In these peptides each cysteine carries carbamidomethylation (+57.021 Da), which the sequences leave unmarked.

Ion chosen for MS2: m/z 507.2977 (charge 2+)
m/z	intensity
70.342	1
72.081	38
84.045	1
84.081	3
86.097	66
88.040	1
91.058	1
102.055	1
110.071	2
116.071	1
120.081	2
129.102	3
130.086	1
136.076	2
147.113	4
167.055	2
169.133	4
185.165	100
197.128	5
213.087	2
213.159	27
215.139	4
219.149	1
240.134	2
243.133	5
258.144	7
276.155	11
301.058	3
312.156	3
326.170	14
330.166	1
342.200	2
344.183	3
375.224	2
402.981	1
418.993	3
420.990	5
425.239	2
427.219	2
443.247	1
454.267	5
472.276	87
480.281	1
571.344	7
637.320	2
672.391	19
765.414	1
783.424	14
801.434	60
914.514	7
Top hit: VIETVPVEK (50%); else VLETVPVEK (50%)
These differ only by I and L, which have the same mass.
Observed mass: 1012.581 Da
What each peak is (best match):
m/z 185.165: a2
m/z 472.276: y4
m/z 86.097: L/I immonium
m/z 801.434: y7
m/z 72.081: V immonium
m/z 213.159: b2
m/z 672.391: y6
m/z 326.170: internal-PVE
m/z 783.424: y7-H2O
m/z 276.155: y2
m/z 571.344: y5
m/z 258.144: y2-H2O
m/z 914.514: y8
m/z 197.128: internal-VP
m/z 454.267: y4-H2O
m/z 243.133: internal-IE
m/z 215.139: internal-IE-CO
m/z 169.133: internal-VP-CO
m/z 147.113: y1
m/z 129.102: y1-H2O
m/z 344.183: internal-IET
m/z 312.156: internal-ETV-H2O
m/z 84.081: K-NH3 immonium
m/z 425.239: b4-H2O
m/z 342.200: b3
m/z 375.224: y3
m/z 427.219: internal-ETVP
m/z 102.055: E immonium
m/z 130.086: y1-NH3
m/z 330.166: internal-ETV
m/z 84.045: E-H2O immonium
m/z 443.247: b4

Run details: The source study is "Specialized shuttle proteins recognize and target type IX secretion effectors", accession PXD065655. Biological source: Flavobacterium johnsoniae. Experimental condition: strain: CJ1827 (streptomycin-resistant derivative of ATCC 17061); material: cell lysate; medium: Casitone Yeast Extract (CYE); extract: anti-GFP co-immunoprecipitation after DSSO cross-linking. Enzymatic digestion was performed using trypsin. The data come from Q Exactive Plus. Fragment peaks have been charge-reduced to 1+ wherever their charge could be determined.